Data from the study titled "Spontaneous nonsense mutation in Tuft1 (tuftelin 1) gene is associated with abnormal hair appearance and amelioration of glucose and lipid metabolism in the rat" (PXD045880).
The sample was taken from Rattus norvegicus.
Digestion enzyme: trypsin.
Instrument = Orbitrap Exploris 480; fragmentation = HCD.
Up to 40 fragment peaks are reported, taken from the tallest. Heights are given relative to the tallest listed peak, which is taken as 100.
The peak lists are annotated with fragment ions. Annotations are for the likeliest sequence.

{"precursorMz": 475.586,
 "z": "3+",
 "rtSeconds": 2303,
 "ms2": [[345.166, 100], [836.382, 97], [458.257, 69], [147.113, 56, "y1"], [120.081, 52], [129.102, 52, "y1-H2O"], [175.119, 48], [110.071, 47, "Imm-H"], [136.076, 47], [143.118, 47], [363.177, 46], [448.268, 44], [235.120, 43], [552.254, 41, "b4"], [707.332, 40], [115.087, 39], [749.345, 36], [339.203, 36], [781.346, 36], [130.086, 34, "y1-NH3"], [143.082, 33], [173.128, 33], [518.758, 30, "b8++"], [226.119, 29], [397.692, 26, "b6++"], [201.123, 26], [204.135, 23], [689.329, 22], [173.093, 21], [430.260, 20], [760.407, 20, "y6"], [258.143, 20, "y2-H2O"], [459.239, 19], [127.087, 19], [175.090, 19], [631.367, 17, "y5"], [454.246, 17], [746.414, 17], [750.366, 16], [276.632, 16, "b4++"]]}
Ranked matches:
- EREHLEIELEK | 98%
PTMs: none
Elemental formula: C61H101N17O22
Monoisotopic mass: 1423.7307 Da
Intensity explained: 25%
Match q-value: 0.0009
Protein match: Kinectin 1 (Ktn1, A0A8I6A4W2)
Protein positions: 1179-1189
Organism: Rattus norvegicus
Order not shown by the fragments: E1-H4, I7-E8, L9-E10